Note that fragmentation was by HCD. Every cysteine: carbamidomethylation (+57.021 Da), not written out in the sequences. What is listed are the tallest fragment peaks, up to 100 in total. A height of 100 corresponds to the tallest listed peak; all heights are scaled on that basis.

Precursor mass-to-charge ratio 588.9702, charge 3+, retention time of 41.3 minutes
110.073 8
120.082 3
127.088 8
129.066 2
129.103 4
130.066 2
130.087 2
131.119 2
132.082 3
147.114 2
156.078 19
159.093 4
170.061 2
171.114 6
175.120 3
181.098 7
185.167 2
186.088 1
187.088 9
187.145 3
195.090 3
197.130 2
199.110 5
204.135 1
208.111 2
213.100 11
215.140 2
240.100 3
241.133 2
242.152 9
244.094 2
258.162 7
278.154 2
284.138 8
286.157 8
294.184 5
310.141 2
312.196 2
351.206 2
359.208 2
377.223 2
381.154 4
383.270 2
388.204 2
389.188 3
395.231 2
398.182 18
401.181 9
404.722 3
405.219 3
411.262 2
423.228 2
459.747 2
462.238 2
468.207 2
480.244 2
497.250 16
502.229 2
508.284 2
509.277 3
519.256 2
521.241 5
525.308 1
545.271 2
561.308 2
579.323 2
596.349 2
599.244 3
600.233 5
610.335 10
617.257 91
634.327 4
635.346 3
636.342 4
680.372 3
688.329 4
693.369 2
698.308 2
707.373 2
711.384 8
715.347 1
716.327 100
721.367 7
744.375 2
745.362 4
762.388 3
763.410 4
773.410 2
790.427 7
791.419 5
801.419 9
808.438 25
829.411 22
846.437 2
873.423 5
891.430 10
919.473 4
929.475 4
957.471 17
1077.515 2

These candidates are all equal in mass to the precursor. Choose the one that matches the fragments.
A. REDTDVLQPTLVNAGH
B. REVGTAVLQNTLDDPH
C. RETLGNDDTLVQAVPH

REDTDVLQPTLVNAGH, choice A. Looking at matched b and y ions, we get 16 for A, 2 for B and 3 for C.

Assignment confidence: very strong
Fragment annotation:
* 156.08 = y1
* 213.10 = y2
* 284.14 = y3
* 398.18 = y4
* 497.25 = y5
* 610.34 = y6
* 711.38 = y7
* 808.44 = y8
* 404.72 = y8^2
* 286.16 = b2
* 401.18 = b3
* 502.23 = b4
* 617.26 = b5
* 716.33 = b6
* 829.41 = b7
* 957.47 = b8
* 195.09 = y2-H2O
* 381.15 = y4-NH3
* 693.37 = y7-H2O
* 790.43 = y8-H2O
* 919.47 = y9-NH3
* 459.75 = y9-H2O^2
* 599.24 = b5-H2O
* 600.23 = b5-NH3
* 519.26 = b9-NH3^2
* 688.33 = a6
* 801.42 = a7
* 929.48 = a8
* 129.07 = AG internal
* 171.11 = PT-CO internal
* 181.10 = PT-H2O internal
* 186.09 = NA internal
* 187.15 = TL-CO internal
* 197.13 = TL-H2O internal
* 199.11 = PT internal
* 215.14 = TL internal
* 242.15 = LQ internal
* 294.18 = PTL-H2O internal
* 312.20 = PTL internal
* 411.26 = PTLV internal
* 525.31 = PTLVN internal
* 596.35 = PTLVNA internal
* 110.07 = immonium H